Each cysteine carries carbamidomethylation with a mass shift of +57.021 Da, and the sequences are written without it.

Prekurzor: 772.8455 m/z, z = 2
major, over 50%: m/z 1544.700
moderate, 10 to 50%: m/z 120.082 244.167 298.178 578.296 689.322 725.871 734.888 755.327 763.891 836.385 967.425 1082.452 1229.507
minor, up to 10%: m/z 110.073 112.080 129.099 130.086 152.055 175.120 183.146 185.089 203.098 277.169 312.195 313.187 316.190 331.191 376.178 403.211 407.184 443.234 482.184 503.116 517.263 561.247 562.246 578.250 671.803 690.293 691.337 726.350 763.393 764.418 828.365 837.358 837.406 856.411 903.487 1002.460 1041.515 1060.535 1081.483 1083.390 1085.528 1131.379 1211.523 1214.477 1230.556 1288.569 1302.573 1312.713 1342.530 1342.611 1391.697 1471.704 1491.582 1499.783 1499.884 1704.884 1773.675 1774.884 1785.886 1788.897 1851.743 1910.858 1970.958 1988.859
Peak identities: 244.17 y2, 517.26 y5, 689.32 y7, 836.39 y8, 967.43 y9, 1082.45 y10, 1229.51 y11, 1342.61 y12, 671.80 y12++, 316.19 b3, 578.30 b5, 856.41 b7, 130.09 y1-NH3, 313.19 y3-H2O, 1211.52 y11-H2O, 185.09 b2-H2O, 298.18 b3-H2O, 1544.70 precursor, 120.08 immonium F
Likeliest peptide: TTLFDMFGDDASPK (90%)
Mass error: -6.5 ppm | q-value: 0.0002 | Observed mass: 1543.676 Da | Order not fixed by the main ion series: G8-D9, D10-S12, P13-K14

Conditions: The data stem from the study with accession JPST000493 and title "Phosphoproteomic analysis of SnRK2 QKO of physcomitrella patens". Experimental condition: organism: Physcomitrella patens. Proteolytic enzyme: trypsin. These spectra were measured on TripleTOF 5600.